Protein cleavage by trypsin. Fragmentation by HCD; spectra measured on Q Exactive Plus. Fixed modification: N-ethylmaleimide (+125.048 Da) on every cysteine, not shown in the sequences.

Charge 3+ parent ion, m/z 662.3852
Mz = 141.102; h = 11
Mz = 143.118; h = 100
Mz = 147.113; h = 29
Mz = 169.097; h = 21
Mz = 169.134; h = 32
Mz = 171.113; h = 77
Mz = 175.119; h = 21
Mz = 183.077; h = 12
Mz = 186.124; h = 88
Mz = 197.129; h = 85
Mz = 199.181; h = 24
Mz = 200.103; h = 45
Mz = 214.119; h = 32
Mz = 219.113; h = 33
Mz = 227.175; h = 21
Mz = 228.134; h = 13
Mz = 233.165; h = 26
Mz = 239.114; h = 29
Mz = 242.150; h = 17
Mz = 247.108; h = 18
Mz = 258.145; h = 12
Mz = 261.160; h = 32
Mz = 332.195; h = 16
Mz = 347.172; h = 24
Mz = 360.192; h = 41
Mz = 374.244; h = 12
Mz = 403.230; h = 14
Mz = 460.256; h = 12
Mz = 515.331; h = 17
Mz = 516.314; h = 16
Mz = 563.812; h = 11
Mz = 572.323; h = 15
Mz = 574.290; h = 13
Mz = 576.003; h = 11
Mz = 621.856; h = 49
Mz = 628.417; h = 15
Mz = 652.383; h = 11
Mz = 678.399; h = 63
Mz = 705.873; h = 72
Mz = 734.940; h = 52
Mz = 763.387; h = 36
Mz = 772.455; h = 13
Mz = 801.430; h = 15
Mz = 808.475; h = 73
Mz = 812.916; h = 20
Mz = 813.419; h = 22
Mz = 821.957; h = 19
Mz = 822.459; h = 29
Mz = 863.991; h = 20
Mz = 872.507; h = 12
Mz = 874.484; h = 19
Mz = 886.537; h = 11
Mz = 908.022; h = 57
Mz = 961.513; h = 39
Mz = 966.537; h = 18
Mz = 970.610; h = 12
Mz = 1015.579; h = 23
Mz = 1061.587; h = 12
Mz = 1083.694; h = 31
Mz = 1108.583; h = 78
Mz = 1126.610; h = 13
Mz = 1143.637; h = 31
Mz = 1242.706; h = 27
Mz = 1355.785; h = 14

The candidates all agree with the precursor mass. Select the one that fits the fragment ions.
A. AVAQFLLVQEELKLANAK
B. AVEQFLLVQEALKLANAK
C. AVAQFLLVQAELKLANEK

Answer: A
A count of matched b and y ions gives 18 for A, 6 for B and 14 for C.

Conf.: 0.99
Annotation:
| m/z | ion |
|---|---|
| 143.118 | a2 |
| 147.113 | y1 |
| 171.113 | b2 |
| 242.150 | b3 |
| 332.195 | y3 |
| 347.172 | internal AQF |
| 374.244 | internal FLL |
| 403.230 | y4 |
| 460.256 | internal AQFL |
| 516.314 | y5 |
| 563.812 | y10-NH3^2 |
| 572.323 | y10^2 |
| 621.856 | y11^2 |
| 678.399 | y12^2 |
| 734.940 | y13^2 |
| 808.475 | y14^2 |
| 863.991 | y15-NH3^2 |
| 872.507 | y15^2 |
| 886.537 | y8 |
| 908.022 | y16^2 |
| 1015.579 | y9 |
| 1126.610 | y10-NH3 |
| 1143.637 | y10 |
| 1242.706 | y11 |
| 1355.785 | y12 |